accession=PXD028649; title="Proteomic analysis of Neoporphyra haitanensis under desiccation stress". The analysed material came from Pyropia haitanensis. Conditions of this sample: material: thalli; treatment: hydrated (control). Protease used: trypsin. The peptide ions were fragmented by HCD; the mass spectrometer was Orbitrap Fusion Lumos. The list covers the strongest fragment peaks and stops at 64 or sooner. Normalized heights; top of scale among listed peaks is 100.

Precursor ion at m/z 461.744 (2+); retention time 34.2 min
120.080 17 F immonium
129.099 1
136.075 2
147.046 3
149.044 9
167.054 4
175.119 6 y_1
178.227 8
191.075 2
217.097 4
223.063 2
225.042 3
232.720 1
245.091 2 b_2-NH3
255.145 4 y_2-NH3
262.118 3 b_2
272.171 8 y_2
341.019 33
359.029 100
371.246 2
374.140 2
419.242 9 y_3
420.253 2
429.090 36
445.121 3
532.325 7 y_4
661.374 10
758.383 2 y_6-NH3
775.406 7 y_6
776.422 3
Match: FNELFPR
Certainty: 99%
Formula: C44H63N11O11
Calculated monoisotopic mass: 921.4709 Da
Share of listed intensity explained: 22%
Bond coverage: 6 of 6
Neutral mass: 921.473 Da
Stretches of unproven order: none